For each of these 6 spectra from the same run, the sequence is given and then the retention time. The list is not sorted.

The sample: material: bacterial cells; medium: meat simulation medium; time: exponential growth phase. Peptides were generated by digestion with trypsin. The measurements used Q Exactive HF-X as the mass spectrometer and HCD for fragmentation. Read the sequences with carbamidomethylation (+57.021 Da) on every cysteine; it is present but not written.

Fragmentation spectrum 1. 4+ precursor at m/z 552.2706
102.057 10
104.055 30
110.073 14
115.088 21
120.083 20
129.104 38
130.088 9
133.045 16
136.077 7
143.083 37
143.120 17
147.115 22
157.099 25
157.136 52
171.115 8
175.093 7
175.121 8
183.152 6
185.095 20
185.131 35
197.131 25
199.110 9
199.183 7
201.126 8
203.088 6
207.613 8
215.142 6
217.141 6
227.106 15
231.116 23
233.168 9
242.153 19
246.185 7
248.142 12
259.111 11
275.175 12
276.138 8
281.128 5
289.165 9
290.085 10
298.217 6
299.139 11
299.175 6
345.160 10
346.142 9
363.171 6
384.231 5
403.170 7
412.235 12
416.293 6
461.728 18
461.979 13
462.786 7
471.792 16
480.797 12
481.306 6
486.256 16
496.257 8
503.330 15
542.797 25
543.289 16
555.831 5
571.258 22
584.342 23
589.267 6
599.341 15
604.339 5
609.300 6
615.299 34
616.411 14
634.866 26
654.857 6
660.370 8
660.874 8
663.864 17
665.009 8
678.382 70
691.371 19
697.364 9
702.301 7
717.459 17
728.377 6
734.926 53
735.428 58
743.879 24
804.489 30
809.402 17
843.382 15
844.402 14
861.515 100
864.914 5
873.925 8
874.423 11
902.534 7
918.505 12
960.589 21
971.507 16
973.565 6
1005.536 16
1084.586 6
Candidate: QFSPEMCEIIKDNTTHGAK
How sure: 0.99
Assignments:
ion	m/z
imm(E)	102.057
imm(M)	104.055
imm(H)	110.073
imm(F)	120.083
y1-H2O	129.104
y1-NH3	130.088
imm(C(cam))	133.045
y1	147.115
y2-NH3	201.126
a2	248.142
b2-NH3	259.111
y3	275.175
b2	276.138
b3-H2O	345.160
b3-NH3	346.142
b3	363.171
int CEI	403.170
y4	412.235
y16++++	461.728
y16++++ 13C	461.979
y9++	486.256
y13+++	496.257
y10++	542.797
b5-H2O	571.258
b5	589.267
y11++	599.341
y16+++	615.299
y12-H2O++	654.857
y12++	663.864
b6-H2O	702.301
y7	728.377
y13++	743.879
y14++	809.402
y15-H2O++	864.914
y15++	873.925
y15++ 13C	874.423
y9	971.507
y10	1084.586
Probable second peptide in the scan: AAVGSTLSGIVK, 2+, precursor 551.84. Ions: b2 143.083, b3 242.153, y2 246.185, b4 299.175, y4 416.293, y6 616.411, y7 717.459, y8 804.489, y9 861.515, y10 960.589
RT: 44.6 min

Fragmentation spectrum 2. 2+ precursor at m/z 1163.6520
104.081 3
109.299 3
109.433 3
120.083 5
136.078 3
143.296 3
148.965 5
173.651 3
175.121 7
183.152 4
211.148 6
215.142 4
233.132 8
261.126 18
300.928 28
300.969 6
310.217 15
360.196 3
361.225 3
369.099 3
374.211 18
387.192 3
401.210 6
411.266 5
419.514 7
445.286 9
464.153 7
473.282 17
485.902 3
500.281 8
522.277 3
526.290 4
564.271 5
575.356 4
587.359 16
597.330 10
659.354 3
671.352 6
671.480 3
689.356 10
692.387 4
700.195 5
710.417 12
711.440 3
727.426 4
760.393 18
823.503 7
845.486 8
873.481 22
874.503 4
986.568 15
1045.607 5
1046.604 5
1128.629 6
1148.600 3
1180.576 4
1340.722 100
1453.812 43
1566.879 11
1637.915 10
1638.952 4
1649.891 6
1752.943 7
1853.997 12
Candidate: YPIVTDAILPDEAILDAELVR
How sure: 0.98
Assignments:
ion	m/z
imm(Y)	136.078
y1	175.121
int PI-CO	183.152
int PI	211.148
a2	233.132
b2	261.126
int PIV	310.217
b3	374.211
int VTDA	387.192
int TDAI	401.210
int PIVT	411.266
a4	445.286
b4	473.282
int PIVTD	526.290
y5	587.359
int PIVTDA	597.330
b6-H2O	671.352
b6	689.356
b7	760.393
a8	845.486
b8	873.481
b9	986.568
y10	1128.629
y12	1340.722
y13	1453.812
y14	1566.879
y15	1637.915
y16	1752.943
y17	1853.997
Probable second peptide in the scan: SNDM[Oxidation]IVAASQFVTQLQTIVSR, 2+, precursor 1162.61. Ions: y3 361.225, b4 464.153, y5 575.356, y9 1045.607
RT: 66.4 min

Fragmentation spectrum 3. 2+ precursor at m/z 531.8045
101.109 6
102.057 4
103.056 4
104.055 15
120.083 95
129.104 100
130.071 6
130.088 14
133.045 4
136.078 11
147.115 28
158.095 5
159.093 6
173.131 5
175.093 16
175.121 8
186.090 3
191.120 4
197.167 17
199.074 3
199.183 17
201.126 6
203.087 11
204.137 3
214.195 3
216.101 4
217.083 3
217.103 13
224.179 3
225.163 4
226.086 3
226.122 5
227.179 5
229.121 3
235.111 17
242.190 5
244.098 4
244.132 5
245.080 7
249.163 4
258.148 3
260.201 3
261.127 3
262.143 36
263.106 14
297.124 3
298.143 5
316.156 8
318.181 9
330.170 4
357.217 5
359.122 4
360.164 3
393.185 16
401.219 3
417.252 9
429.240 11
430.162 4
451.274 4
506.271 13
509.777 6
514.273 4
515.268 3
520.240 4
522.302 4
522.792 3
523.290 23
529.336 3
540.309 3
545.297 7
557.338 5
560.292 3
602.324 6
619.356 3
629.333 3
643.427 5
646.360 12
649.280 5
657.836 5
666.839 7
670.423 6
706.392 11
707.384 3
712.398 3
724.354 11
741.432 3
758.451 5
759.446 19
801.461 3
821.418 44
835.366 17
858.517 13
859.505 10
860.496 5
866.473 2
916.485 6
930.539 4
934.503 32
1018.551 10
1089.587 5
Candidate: KIDSILMDK
How sure: 0.99
Assignments:
ion	m/z
a1	101.109
imm(M)	104.055
y1-H2O	129.104
y1-NH3	130.088
y1	147.115
a2	214.195
b2-H2O	224.179
b2-NH3	225.163
b2	242.190
y2-H2O	244.132
y2	262.143
int IDS-H2O	298.143
int IDS	316.156
b3	357.217
int LMD	360.164
y3	393.185
int IDSI	429.240
y4	506.271
p-NH3++	523.290
b5-NH3	540.309
b5	557.338
y5-NH3	602.324
y5	619.356
b6	670.423
y6	706.392
b7	801.461
y7	821.418
b8	916.485
y8	934.503
Probable second peptide in the scan: FDENACVIIRDDK, 3+, precursor 532.27. Ions: b2 263.106, y5 646.360, y6 759.446, y7 858.517, y8 1018.551, y9 1089.587
RT: 40.6 min

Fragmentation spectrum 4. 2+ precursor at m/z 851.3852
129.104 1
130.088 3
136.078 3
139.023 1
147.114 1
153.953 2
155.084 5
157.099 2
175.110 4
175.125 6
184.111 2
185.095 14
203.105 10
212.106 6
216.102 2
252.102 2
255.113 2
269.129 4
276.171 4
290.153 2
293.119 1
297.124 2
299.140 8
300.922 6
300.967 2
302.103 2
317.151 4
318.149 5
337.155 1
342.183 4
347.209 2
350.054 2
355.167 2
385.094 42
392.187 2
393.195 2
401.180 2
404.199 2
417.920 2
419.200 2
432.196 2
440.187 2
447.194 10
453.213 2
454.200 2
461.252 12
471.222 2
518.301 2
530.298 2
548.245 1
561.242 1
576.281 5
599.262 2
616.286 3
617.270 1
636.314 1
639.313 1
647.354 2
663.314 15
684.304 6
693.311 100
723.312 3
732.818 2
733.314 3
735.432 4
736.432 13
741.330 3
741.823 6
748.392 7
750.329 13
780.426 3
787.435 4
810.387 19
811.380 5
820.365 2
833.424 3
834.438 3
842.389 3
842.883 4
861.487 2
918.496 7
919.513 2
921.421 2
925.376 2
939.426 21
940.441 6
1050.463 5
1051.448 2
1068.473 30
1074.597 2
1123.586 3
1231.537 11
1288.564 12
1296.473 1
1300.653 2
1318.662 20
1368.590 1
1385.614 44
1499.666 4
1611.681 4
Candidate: TTNPGYEEFSDNATR
How sure: 0.99
Assignments:
ion	m/z
imm(Y)	136.078
int PG	155.084
a2	175.110
int NP-CO	184.111
b2-H2O	185.095
b2	203.105
int NP	212.106
int TN	216.102
int NPG	269.129
y2	276.171
int YE	293.119
b3-H2O	299.140
b3	317.151
int PGY	318.149
y3	347.209
int NPGY	432.196
int PGYE	447.194
b5-H2O	453.213
b5-NH3	454.200
y4	461.252
b5	471.222
y5	576.281
b6-H2O	616.286
b6-NH3	617.270
y6	663.314
y12-H2O++	684.304
y12++	693.311
int PGYEEF	723.312
y13-H2O++	741.330
y13-NH3++	741.823
y13++	750.329
y7	810.387
y8-H2O	921.421
y8	939.426
y9-H2O	1050.463
y9-NH3	1051.448
y9	1068.473
y10	1231.537
y11	1288.564
y12-NH3	1368.590
y12	1385.614
y13	1499.666
RT: 38.2 min

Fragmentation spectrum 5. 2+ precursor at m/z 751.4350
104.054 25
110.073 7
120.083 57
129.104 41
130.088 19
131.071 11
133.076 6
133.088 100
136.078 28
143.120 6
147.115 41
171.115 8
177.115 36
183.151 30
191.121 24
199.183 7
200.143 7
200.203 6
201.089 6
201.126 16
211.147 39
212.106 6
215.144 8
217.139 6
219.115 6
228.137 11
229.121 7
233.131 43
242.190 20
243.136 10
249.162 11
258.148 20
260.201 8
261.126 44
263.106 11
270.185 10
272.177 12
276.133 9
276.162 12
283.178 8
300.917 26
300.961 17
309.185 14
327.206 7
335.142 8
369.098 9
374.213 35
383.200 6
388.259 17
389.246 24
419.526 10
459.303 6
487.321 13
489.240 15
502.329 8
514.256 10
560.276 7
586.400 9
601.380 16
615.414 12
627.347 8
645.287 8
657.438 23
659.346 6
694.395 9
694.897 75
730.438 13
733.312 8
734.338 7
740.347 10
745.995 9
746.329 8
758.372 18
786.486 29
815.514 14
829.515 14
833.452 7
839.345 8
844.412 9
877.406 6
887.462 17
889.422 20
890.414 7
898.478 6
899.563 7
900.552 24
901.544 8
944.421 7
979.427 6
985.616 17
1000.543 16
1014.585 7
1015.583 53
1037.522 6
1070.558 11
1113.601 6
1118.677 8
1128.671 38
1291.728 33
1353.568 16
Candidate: IPYLDAVDLIIEK
How sure: 0.90
Assignments:
ion	m/z
y1-H2O	129.104
y1-NH3	130.088
imm(Y)	136.078
y1	147.115
a2	183.151
b2	211.147
y2-H2O	258.148
y2	276.162
b3	374.213
y3	389.246
int PYLD	489.240
y4	502.329
int PYLDA	560.276
y5	615.414
int PYLDAV	659.346
y12++	694.897
y6	730.438
y7	829.515
b8	887.462
y8	900.552
b9	1000.543
y9	1015.583
y10	1128.671
y11	1291.728
RT: 64.3 min

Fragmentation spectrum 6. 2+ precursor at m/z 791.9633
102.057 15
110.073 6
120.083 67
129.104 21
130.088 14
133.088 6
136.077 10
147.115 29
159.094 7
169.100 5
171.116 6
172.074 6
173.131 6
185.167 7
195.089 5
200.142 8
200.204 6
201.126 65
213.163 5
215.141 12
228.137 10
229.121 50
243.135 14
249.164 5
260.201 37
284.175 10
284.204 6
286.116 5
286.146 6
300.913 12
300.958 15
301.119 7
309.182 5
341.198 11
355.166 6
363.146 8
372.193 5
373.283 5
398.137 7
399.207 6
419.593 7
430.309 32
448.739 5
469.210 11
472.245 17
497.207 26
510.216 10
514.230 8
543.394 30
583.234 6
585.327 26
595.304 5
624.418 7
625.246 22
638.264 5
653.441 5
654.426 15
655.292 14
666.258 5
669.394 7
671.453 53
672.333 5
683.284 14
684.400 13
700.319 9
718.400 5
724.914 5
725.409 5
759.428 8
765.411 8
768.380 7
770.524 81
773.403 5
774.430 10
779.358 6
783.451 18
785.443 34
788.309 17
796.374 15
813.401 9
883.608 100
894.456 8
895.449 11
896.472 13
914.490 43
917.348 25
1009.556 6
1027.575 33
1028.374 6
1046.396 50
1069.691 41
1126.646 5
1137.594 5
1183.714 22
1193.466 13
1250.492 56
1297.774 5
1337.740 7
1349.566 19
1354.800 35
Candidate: VEGNNWLVQLGILK
How sure: 0.99
Assignments:
ion	m/z
imm(E)	102.057
y1-H2O	129.104
y1-NH3	130.088
y1	147.115
imm(W)	159.094
int LG	171.116
int GN	172.074
int LV-CO	185.167
int VQ-CO	200.142
a2	201.126
int LV	213.163
int VQ	228.137
b2	229.121
y2	260.201
int GNN	286.116
b3	286.146
int EGN	301.119
y3	373.283
y4	430.309
b5-NH3	497.207
b5	514.230
y5	543.394
y6-NH3	654.426
y12-NH3++	669.394
y6	671.453
b6-NH3	683.284
b6	700.319
y7	770.524
p-NH3++	783.451
b7-NH3	796.374
b7	813.401
y8	883.608
b8-H2O	894.456
b8-NH3	895.449
y9	1069.691
y11	1297.774
y12	1354.800
RT: 64.4 min